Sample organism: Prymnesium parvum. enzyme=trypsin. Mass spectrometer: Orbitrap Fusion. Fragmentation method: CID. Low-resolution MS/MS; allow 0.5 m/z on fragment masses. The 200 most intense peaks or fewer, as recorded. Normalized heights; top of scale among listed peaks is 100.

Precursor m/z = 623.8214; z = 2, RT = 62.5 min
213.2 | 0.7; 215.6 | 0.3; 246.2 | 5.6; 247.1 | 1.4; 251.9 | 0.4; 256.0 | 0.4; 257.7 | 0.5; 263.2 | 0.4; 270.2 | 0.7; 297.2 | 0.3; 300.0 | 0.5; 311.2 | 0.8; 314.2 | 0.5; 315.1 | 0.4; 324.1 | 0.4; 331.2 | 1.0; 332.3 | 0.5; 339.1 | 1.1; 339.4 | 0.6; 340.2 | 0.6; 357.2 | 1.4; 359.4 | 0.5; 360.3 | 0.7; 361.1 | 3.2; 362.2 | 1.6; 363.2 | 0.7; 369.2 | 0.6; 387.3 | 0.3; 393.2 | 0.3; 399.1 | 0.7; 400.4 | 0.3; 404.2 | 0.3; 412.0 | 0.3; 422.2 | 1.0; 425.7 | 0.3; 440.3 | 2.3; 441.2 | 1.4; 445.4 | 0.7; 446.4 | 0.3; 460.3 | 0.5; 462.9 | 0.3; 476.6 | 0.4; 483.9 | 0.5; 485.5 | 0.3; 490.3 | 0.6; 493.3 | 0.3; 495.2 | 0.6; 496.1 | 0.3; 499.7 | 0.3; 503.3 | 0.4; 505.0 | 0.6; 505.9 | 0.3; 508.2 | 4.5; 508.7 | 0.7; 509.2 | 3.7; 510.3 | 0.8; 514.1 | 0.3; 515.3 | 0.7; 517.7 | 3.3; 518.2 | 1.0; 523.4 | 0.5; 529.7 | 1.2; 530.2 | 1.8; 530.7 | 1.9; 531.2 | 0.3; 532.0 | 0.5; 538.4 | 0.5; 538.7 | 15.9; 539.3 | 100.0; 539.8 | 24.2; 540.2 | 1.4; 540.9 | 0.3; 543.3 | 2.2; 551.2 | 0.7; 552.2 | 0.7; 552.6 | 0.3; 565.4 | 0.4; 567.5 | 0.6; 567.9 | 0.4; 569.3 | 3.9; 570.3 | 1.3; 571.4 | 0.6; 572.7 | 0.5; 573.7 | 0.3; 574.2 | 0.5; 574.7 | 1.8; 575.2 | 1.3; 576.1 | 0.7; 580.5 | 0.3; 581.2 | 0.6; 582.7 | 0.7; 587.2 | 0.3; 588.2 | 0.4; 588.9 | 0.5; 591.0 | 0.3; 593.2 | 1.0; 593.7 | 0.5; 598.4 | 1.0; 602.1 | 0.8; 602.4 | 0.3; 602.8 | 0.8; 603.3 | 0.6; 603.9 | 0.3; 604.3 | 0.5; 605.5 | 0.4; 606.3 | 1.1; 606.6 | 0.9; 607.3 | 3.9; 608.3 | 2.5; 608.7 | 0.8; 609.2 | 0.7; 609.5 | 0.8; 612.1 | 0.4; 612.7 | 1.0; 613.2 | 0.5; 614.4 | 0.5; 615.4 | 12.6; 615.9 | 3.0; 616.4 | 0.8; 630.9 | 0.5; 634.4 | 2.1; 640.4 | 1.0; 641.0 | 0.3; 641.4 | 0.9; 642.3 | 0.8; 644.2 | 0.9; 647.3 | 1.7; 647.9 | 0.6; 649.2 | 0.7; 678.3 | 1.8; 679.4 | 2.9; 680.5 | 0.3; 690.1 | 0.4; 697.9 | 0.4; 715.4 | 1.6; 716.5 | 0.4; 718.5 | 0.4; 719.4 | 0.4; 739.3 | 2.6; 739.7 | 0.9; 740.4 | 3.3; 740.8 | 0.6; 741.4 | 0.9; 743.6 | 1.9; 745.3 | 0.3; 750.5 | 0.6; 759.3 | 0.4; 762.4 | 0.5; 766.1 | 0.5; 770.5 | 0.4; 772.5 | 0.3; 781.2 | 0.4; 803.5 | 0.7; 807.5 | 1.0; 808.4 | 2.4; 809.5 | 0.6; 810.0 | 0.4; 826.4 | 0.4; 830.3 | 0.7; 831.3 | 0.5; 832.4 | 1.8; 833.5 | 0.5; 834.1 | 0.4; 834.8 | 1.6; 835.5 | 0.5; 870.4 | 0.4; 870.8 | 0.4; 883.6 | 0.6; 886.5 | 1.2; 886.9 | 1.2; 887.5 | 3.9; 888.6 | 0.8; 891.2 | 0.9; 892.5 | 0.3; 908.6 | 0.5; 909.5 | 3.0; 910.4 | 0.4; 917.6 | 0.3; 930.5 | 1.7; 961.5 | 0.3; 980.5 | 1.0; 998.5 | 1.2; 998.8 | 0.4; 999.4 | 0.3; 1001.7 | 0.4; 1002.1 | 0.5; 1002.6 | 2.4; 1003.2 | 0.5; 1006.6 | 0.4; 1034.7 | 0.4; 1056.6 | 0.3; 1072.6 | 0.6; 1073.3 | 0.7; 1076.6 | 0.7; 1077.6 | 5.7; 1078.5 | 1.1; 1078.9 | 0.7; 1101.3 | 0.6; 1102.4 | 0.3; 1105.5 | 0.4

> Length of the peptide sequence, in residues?
It contains 12 residues.

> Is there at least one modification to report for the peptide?
No, none to report.

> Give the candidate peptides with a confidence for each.
VAPATEAVFDAR
Match probability: 0.99

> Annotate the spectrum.
246.2 -> y2; 361.1 -> y3; 508.2 -> y4; 607.3 -> y5; 539.3 -> y10^2; 440.3 -> b5; 569.3 -> b6; 739.3 -> b8; 570.3 -> b6 M+1